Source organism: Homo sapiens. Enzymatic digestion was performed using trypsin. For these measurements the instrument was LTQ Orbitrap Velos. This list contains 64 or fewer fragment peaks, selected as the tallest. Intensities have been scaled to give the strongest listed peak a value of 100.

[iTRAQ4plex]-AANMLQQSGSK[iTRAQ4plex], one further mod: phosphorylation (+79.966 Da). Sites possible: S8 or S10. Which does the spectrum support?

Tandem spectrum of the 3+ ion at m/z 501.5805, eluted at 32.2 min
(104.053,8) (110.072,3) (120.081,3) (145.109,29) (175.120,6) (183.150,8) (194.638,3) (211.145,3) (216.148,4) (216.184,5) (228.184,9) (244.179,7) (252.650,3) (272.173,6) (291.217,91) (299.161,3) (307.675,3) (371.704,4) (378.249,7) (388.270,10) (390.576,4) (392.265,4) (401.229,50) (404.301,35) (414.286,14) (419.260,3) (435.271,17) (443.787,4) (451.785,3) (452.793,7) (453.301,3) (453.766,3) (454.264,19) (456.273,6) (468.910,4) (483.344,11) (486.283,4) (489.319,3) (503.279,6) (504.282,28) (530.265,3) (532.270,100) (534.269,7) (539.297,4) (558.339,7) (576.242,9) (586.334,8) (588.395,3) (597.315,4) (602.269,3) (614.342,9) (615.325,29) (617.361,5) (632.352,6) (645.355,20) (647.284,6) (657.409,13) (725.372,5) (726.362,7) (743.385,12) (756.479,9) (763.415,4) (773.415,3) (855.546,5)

Compatible with y2 at 378.249 and y3 at 435.271: S8. Not compatible: S10. The modification is on S8: [iTRAQ4plex]-AANMLQQS[Phospho]GSK[iTRAQ4plex].

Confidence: 0.99
Labelled peaks: y1 (291.22); y2 (378.25); y3 (435.27); y4 (602.27); b1 (216.15); b3 (401.23); b4 (532.27); b5 (645.36); b6 (773.42); y4-98^2 (252.65); y5-98 (632.35); a5 (617.36); Imm-M (104.05); intact tag (145.11)